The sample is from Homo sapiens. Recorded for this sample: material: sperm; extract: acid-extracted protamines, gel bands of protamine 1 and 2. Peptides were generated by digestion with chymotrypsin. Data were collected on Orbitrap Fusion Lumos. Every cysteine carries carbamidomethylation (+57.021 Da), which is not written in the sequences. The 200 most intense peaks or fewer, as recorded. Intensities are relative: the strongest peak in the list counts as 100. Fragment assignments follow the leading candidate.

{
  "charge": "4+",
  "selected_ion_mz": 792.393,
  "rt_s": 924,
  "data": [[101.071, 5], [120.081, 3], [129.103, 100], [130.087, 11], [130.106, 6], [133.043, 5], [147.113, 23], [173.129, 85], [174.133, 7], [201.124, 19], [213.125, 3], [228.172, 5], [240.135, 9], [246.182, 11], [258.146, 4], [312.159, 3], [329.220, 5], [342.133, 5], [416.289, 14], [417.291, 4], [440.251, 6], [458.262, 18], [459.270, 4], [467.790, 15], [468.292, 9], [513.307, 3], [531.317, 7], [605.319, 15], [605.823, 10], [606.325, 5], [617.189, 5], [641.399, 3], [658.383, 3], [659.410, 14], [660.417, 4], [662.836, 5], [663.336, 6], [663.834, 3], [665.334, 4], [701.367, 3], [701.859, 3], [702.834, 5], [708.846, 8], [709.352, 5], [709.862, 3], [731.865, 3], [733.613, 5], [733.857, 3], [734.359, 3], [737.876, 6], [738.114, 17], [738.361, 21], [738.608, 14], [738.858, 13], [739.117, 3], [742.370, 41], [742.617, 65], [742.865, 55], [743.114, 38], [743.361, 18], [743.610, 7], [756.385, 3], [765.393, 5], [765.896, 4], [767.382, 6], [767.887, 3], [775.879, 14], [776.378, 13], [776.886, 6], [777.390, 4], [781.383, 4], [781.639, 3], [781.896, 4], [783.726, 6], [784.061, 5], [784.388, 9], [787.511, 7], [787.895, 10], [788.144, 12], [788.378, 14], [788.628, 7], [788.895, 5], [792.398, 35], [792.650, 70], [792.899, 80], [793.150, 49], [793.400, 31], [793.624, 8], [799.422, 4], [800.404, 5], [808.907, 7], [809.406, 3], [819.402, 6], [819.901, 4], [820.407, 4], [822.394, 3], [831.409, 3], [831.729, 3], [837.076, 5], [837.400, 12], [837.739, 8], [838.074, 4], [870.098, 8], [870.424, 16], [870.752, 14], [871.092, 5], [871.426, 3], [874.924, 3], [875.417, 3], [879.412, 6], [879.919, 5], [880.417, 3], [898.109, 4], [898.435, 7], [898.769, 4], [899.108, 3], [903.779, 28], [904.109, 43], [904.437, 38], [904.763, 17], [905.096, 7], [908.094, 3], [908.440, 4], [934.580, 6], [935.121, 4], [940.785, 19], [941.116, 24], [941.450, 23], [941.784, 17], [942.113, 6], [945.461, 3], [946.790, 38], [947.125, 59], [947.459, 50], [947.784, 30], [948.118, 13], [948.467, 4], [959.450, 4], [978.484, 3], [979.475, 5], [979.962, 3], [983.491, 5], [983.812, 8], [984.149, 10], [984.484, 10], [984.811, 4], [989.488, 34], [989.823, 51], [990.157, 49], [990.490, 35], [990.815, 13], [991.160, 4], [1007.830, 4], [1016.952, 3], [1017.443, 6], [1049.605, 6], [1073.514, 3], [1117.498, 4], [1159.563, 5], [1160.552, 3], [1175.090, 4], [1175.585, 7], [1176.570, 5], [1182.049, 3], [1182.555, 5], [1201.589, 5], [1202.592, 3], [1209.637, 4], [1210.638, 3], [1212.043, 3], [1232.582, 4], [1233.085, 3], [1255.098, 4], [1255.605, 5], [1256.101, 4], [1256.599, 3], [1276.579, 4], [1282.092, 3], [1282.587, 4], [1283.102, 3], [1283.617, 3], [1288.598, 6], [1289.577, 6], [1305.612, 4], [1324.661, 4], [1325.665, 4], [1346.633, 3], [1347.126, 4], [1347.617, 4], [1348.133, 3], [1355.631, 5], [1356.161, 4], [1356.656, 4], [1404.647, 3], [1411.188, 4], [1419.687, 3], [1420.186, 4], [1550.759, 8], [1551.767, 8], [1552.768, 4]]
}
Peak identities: 147.113 y1 +K, 246.182 y2 +V, 416.289 y4 +GL, 531.317 y5 +D, 659.410 y6 +K, 787.511 y7 +K, 934.580 y8 +F, 467.790 y8^2+, 1049.605 y9 +D, 1209.637 y10 +C, 605.319 y10^2+, 1324.661 y11 +D, 662.836 y11^2+, 1550.759 y13 +PE, 775.879 y13^2+, 819.402 y14^2+ +S, 1175.090 y20^2+, 783.726 y20^3+, 1255.098 y21^2+ +C, 837.076 y21^3+, 870.098 y22^3+ +V, 903.779 y23^3+ +T, 1419.687 y24^2+ +E, 946.790 y24^3+, 989.488 y25^3+ +K, 742.370 y25^4+, 201.124 b2 +TV, 329.220 b3 +K, 458.262 b4 +E, 658.383 b6 +TV, 701.367 b12^2+, 765.393 b13^2+ +Q, 808.907 b14^2+ +S, 979.475 b17^2+ +PED, 879.412 b22^3+, 1404.647 b24^2+ +DG, 129.103 y1-H2O, 130.087 y1-NH3, 228.172 y2-H2O, 513.307 y5-H2O, 641.399 y6-H2O, 767.382 y13-NH3^2+, 874.924 y15-NH3^2+, 1346.633 y23-NH3^2+, 1411.188 y24-NH3^2+, 440.251 b4-H2O, 800.404 b7-H2O, 756.385 b13-H2O^2+, 173.129 a2, 787.895 prec-H2O^4+, 788.144 prec-NH3^4+, 792.398 prec^4+, 240.135 int KE-H2O, 258.146 int KE, 342.133 int PED, 617.189 int PEDCD, 101.071 Imm-Q, 120.081 Imm-F, 133.043 Imm-C(cam), 130.106 y1-H2O 13C, 174.133 a2 13C, 417.291 y4 13C, 459.270 b4 13C, 468.292 y8^2+ 13C, 605.823 y10^2+ 13C, 606.325 y10^2+ 13C2, 660.417 y6 13C, 663.336 y11^2+ 13C, 663.834 y11^2+ 13C2, 742.617 y25^4+ 13C, 742.865 y25^4+ 13C2, 743.114 y25^4+ 13C3, 765.896 b13^2+ 13C, 767.887 y13-NH3^2+ 13C, 776.378 y13^2+ 13C, 776.886 y13^2+ 13C2, 777.390 y13^2+ 13C3, 784.061 y20^3+ 13C, 792.650 prec^4+ 13C, 792.899 prec^4+ 13C2, 793.150 prec^4+ 13C3, 809.406 b14^2+ 13C, 819.901 y14^2+ 13C, 820.407 y14^2+ 13C2, 904.109 y23^3+ 13C, 904.437 y23^3+ 13C2, 947.125 y24^3+ 13C, 947.459 y24^3+ 13C2, 989.823 y25^3+ 13C, 990.157 y25^3+ 13C2, 990.490 y25^3+ 13C3, 1175.585 y20^2+ 13C, 1210.638 y10 13C, 1255.605 y21^2+ 13C, 1256.101 y21^2+ 13C2, 1256.599 y21^2+ 13C3, 1325.665 y11 13C, 1347.126 y23-NH3^2+ 13C, 1347.617 y23-NH3^2+ 13C2, 1420.186 y24^2+ 13C, 1551.767 y13 13C, 1552.768 y13 13C2
Rank 1: TVKETVCPRTTQQSPEDCDFKKDGLVK (very strong, 99%)
Modifications: only the fixed ones
Explained intensity: 70%
Protein's organism: Homo sapiens
Neutral mass: 3165.543 Da